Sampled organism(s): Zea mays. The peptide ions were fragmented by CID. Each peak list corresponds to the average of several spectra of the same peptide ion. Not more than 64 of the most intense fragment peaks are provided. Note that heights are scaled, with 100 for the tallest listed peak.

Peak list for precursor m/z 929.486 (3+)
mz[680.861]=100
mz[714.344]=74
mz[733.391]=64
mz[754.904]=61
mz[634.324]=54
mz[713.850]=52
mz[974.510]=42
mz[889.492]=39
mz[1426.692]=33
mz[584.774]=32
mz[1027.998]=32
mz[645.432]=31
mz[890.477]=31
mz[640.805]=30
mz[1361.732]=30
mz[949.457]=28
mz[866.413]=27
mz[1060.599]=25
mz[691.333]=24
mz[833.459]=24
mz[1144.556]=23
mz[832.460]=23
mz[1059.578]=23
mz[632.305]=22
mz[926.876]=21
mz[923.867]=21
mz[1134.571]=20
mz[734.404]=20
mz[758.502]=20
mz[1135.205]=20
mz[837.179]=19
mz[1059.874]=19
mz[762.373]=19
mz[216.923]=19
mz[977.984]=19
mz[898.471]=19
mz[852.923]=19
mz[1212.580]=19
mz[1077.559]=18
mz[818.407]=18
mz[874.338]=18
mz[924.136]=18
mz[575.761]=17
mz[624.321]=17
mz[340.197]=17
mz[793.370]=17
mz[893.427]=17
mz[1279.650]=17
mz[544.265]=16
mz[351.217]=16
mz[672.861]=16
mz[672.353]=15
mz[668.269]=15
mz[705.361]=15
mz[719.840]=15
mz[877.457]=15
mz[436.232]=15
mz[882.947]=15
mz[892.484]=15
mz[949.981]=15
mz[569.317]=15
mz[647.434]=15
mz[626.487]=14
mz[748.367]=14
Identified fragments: y9-H2O^2 (436.232) | y6 (634.324) | y14-NH3^2 (672.353) | y14-NH3^2 13C (672.861) | y14^2 (680.861) | b13^2 (713.850) | b13^2 13C (714.344) | y7 (733.391) | y7 13C (734.404) | b14^2 (762.373) | b8 (818.407) | y8 (832.460) | y8 13C (833.459) | y9 (889.492) | y17^2 (892.484) | b18^2 (949.457) | b19^2 (977.984) | y11 (1059.578) | y11 13C (1060.599) | b12 (1279.650) | b13 (1426.692)
Interpretation: IHVPGQAN(deam)NAYIFPGFGLGVVMSGAIR - 0.60; IHVPGQ(deam)ANNAYIFPGFGLGVVMSGAIR - 0.20; IHVPGQANN(deam)AYIFPGFGLGVVMSGAIR - 0.05